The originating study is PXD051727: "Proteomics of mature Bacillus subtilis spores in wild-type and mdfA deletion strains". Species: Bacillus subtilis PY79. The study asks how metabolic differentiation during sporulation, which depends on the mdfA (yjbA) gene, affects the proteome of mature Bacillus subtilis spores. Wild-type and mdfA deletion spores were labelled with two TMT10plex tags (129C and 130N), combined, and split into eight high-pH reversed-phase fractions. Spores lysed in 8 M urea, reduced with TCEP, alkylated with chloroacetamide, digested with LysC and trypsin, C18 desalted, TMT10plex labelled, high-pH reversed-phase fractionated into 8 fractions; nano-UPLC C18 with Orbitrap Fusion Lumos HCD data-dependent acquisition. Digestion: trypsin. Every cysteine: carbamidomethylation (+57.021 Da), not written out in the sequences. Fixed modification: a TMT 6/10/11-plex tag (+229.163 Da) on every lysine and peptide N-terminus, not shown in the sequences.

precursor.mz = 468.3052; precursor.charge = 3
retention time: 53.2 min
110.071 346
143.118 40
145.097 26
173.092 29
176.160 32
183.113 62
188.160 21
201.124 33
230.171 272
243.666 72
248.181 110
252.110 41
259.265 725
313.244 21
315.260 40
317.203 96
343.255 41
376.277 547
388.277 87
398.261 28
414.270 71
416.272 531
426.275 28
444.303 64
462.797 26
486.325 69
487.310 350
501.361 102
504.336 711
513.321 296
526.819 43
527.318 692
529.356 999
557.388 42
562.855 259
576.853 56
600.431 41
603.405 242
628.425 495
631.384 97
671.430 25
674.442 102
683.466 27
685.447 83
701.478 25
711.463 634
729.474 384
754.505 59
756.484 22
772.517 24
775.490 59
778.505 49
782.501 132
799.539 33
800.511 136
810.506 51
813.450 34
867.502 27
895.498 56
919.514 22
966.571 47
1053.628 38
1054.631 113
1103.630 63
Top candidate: SVIVTAVQK
Estimated probability: 0.99
Could also be: none found
Chemical formula: C58[13C]8H117N13[15N]2O17; Calculated mass: 1401.8961 Da; Backbone bonds with an ion: 8 of 8; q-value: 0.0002; Organism: Bacillus subtilis; Order not shown by the fragments: none
Peak assignments:
internal TA-CO	145.10
internal TA	173.09
internal VT-H2O	183.11
internal VT	201.12
tag ion	230.17
b1	317.20
y1	376.28
a2	388.28
b2-H2O	398.26
b2	416.27
y2-H2O	486.33
y2-NH3	487.31
a3	501.36
y2	504.34
b3	529.36
a4	600.43
y3	603.41
b4	628.43
y4	674.44
a5	701.48
b5-H2O	711.46
b5	729.47
a6	772.52
y5	775.49
b6-H2O	782.50
b6	800.51